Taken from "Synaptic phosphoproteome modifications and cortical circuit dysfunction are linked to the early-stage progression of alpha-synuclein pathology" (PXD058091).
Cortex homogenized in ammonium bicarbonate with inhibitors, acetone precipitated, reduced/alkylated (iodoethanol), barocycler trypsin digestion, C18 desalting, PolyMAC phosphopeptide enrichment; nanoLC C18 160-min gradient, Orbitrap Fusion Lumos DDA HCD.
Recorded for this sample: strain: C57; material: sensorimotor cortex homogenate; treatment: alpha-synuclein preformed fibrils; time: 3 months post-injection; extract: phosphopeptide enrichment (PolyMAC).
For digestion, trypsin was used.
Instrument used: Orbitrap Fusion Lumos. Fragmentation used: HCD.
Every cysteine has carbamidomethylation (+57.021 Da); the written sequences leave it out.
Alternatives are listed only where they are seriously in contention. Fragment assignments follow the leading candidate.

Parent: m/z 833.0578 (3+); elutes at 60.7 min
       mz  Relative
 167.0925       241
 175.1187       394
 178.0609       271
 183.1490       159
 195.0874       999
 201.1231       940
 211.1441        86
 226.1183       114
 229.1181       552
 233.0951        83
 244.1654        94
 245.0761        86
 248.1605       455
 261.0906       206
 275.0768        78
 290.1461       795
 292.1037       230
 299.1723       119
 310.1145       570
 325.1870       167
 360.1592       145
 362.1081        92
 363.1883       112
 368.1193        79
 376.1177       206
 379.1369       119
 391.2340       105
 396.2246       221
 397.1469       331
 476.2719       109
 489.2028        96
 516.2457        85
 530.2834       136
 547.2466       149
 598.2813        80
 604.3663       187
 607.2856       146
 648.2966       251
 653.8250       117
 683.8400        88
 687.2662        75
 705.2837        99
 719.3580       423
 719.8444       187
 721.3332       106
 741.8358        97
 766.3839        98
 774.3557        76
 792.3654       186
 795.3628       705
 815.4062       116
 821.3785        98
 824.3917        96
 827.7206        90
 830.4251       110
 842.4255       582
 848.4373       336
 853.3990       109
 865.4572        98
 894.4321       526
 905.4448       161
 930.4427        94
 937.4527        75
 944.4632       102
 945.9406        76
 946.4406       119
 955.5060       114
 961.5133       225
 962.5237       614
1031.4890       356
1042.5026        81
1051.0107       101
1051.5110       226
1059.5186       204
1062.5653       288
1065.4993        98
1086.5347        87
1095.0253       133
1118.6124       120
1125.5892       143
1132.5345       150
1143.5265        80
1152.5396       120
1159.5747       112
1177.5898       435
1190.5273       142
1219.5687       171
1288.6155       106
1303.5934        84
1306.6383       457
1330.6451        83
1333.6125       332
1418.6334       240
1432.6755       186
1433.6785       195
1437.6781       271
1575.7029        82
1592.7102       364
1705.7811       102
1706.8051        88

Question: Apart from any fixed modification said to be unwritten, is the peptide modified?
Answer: No, nothing to report.

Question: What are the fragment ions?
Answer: [(175.1187, "y1"), (290.1461, "y2"), (547.2466, "y5"), (648.2966, "y6"), (795.3628, "y7"), (894.4321, "y8"), (1031.4890, "y9"), (516.2457, "y9^2+"), (1132.5345, "y10"), (1219.5687, "y11"), (1333.6125, "y12"), (1432.6755, "y13"), (1592.7102, "y14"), (1705.7811, "y15"), (853.3990, "y15^2+"), (945.9406, "y17^2+"), (1051.0107, "y19^2+"), (195.0874, "b2"), (310.1145, "b3"), (397.1469, "b4"), (607.2856, "b6"), (721.3332, "b7"), (792.3654, "b8"), (905.4448, "b9"), (1042.5026, "y19-17^2+"), (1143.5265, "y21-17^2+"), (292.1037, "b3-18"), (379.1369, "b4-18"), (774.3557, "b8-18"), (167.0925, "a2"), (299.1723, "int(INA)"), (325.1870, "int(PIN)"), (396.2246, "int(PINA)"), (946.4406, "y17^2+ isotope"), (1051.5110, "y19^2+ isotope"), (1433.6785, "y13 isotope")]

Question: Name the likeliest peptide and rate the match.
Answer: {"GHDSPINAICVNSTHVFTAADDR": 0.99}